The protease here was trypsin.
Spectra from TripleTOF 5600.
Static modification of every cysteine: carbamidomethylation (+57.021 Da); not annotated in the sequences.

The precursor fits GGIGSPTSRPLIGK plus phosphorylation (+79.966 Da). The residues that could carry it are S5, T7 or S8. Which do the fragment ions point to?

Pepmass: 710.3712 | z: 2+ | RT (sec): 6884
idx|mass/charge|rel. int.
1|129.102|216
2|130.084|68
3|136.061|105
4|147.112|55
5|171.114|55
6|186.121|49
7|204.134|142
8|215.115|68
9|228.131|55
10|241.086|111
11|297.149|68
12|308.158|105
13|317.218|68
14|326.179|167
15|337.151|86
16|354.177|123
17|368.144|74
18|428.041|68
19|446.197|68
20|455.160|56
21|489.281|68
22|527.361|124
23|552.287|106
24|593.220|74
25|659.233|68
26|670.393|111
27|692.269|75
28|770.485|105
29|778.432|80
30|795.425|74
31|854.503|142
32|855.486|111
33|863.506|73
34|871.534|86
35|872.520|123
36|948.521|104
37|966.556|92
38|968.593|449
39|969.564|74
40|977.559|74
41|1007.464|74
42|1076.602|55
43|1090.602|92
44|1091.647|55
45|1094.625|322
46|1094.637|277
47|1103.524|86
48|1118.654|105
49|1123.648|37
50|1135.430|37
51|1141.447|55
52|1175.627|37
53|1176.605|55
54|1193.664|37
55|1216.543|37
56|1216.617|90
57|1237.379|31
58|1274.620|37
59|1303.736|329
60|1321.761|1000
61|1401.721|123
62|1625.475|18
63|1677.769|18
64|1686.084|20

So it is S5: GGIGS(ph)PTSRPLIGK. Looking at y8 at 871.534 and y9 at 968.593, the match is with S5, not with T7. The evidence from y7 at 770.485, y8 at 871.534 and y9 at 968.593 fits S5 and not S8.

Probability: 99%
Annotation: y9 at 968.593; y11-H3PO4 at 1094.637; y1-H2O at 129.102; y2 at 204.134; y8-NH3 at 854.503; y5 at 527.361; b5-H3PO4 at 354.177; b7-H3PO4 at 552.287; y7 at 770.485; b12 at 1216.617; y8 at 871.534; b11 at 1103.524; b9-H3PO4 at 795.425; y1-NH3 at 130.084; y3 at 317.218; y1 at 147.112; b3 at 228.131